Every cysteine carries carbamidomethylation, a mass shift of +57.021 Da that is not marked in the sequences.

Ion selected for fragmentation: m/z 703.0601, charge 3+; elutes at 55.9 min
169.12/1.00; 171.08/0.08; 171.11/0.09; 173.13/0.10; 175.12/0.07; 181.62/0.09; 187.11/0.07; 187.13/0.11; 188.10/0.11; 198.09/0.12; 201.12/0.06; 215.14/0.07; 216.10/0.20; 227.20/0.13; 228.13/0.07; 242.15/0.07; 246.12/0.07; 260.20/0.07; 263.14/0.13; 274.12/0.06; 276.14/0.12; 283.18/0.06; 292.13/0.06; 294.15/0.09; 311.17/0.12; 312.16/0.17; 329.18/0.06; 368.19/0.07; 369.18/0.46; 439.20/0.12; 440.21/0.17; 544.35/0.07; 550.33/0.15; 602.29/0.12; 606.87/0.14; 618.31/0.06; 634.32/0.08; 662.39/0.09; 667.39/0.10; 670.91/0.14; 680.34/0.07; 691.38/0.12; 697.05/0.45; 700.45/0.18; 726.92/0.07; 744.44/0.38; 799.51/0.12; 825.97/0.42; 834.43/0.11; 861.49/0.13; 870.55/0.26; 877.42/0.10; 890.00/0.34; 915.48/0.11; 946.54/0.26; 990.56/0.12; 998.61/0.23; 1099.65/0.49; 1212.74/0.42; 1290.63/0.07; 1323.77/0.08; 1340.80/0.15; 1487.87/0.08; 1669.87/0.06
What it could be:
1. QSLGAYFQLTQAVRLGNLK | 99%
Modifications: none
Chemical formula: C95H155N27O27
Error: -0.0 ppm
Matched intensity: 73%
Backbone bonds with an ion: 14 of 18
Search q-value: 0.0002
Protein: Probable 26S proteasome non-ATPase regulatory subunit 3 (Rpn3, P25161)
Protein positions: 316-334
Stretches of unproven order: Q1-S2, L15-N17, L18-K19
Peak assignments: 171.11 = internal LG, 173.13 = internal SL-CO, 188.10 = a2, 198.09 = b2-H2O, 201.12 = internal SL, 215.14 = internal LT, 216.10 = b2, 228.13 = internal NL, 242.15 = internal QL, 260.20 = y2, 276.14 = internal FQ, 292.13 = internal GAY, 311.17 = b3-H2O, 312.16 = b3-NH3, 329.18 = b3, 368.19 = b4-H2O, 369.18 = b4-NH3, 439.20 = internal YFQ, 440.21 = b5-NH3, 544.35 = y5, 550.33 = y10²⁺, 602.29 = b6-H2O, 606.87 = y11²⁺, 662.39 = y12-NH3²⁺, 670.91 = y12²⁺, 697.05 = precursor-H2O³⁺, 700.45 = y6, 744.44 = y13²⁺, 799.51 = y7, 825.97 = y14²⁺, 861.49 = y15²⁺, 870.55 = y8, 877.42 = b8-H2O, 890.00 = y16²⁺, 915.48 = b17-H2O²⁺, 946.54 = y17²⁺, 998.61 = y9, 1099.65 = y10, 1212.74 = y11, 1290.63 = b12-H2O, 1323.77 = y12-NH3, 1340.80 = y12, 1487.87 = y13

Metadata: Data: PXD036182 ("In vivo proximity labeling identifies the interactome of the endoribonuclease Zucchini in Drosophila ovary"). Sample organism: Drosophila melanogaster. Experimental condition: material: ovary; extract: streptavidin-enriched biotinylated peptides. Digestion of the proteins employed trypsin. MS instrument: Orbitrap Eclipse | fragmentation: HCD.